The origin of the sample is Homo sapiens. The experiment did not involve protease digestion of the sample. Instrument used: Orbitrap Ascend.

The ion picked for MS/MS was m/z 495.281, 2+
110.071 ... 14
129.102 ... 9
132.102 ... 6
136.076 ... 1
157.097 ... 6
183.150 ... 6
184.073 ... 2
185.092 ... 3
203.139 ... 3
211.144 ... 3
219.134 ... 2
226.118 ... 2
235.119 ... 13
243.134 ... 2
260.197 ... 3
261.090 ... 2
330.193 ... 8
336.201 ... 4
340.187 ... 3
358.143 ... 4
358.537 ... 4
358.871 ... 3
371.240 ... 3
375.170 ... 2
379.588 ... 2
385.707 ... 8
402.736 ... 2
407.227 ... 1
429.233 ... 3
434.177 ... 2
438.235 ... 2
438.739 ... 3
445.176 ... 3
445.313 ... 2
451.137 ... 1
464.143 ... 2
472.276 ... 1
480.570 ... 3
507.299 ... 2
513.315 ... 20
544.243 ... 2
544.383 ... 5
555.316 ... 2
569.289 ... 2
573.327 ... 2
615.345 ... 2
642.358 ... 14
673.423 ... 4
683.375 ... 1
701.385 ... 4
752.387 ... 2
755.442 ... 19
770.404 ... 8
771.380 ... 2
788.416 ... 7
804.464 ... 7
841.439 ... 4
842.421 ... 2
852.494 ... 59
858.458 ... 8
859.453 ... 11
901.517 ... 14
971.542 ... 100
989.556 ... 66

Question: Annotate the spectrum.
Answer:
m/z 132.102: y1 +L
m/z 203.139: y2 +A
m/z 513.315: y5 +PGR
m/z 642.358: y6 +E
m/z 755.442: y7 +L
m/z 852.494: y8 +P
m/z 235.119: b2 +HP
m/z 858.458: b8
m/z 330.193: b3-H2O
m/z 841.439: b8-NH3
m/z 989.556: parent
m/z 340.187: internal PLE
m/z 110.071: immonium H

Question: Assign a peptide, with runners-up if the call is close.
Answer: HPLEPGRAL (prob. 99%)

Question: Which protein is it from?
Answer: 1-phosphatidylinositol 4,5-bisphosphate phosphodiesterase beta-4 (PLCB4, Q15147), residues 440 to 448.